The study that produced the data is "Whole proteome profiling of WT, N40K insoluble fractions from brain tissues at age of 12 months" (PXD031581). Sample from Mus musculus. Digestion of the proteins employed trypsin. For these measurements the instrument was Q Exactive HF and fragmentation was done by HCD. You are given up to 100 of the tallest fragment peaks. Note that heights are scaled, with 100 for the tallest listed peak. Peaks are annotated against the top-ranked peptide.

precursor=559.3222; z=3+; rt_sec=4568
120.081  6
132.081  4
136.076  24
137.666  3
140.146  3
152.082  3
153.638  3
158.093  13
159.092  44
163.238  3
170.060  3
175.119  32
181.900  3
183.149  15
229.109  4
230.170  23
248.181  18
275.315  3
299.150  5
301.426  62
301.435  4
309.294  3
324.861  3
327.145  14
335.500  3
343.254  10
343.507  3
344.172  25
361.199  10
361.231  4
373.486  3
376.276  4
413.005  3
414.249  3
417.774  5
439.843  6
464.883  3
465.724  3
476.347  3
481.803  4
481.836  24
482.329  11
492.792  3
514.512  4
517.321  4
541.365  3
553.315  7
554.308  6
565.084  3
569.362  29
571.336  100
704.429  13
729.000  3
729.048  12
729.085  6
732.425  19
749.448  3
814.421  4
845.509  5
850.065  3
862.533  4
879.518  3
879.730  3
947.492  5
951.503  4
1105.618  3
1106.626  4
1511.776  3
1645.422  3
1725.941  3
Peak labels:
mz,ion
136.076,immonium Y
158.093,y_1-NH3
159.092,immonium W
175.119,y_1
230.170,cleaved tag
343.254,b_1
344.172,y_2-NH3
361.199,y_2
482.329,b_2-NH3
553.315,b_7++
554.308,y_4-NH3
569.362,b_3-NH3
571.336,y_4
732.425,b_4-NH3
749.448,b_4
814.421,y_6
845.509,b_5-NH3
862.533,b_5
1105.618,b_7
1106.626,b_7 isotope
First choice: (+229.16)-IRSYLQDPIWR
Match probability: 0.99
Other candidates: none
Theoretical neutral mass: 1674.9409 Da | Precursor error: +2.3 ppm | Matched intensity: 55% | Bonds covered: 6 of 10 | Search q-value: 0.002 | Protein: Cytoplasmic FMR1-interacting protein 2 (Cyfip2, Q5SQX6)